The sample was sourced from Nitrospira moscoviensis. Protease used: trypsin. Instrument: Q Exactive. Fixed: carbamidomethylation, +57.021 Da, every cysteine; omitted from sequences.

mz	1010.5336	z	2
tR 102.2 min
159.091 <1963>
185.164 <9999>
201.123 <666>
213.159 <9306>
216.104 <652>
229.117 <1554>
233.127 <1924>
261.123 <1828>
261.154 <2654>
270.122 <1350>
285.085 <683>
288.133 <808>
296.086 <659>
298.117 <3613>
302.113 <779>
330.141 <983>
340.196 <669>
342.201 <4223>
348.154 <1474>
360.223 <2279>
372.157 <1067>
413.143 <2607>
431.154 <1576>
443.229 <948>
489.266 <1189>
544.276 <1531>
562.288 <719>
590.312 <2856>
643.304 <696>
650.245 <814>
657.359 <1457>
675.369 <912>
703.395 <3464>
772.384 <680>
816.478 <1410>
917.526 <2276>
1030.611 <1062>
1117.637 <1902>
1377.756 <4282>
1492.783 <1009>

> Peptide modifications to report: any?
No, nothing to report.

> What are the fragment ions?
185.164 -> a2; 213.159 -> b2; 1377.756 -> y13; 342.201 -> b3; 703.395 -> y7; 590.312 -> y6; 261.154 -> y3; 413.143 -> internal-EWD-H2O; 360.223 -> y4; 917.526 -> y9; 159.091 -> imm. W; 233.127 -> internal-PY-CO; 1117.637 -> y11; 261.123 -> internal-PY; 431.154 -> internal-EWD; 229.117 -> internal-VE; 348.154 -> internal-PYS; 816.478 -> y8; 489.266 -> y5; 1030.611 -> y10; 1492.783 -> y14; 330.141 -> internal-PYS-H2O; 675.369 -> internal-PYSLTI; 302.113 -> internal-WD; 562.288 -> internal-PYSLT; 643.304 -> b5; 201.123 -> internal-SL

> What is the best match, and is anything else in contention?
#1 LVEWDPYSLTILTEVGGK - 0.99

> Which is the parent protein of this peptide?
DNA-directed RNA polymerase subunit beta' (rpoC, A0A0K2G9J9), residues 1011 to 1028.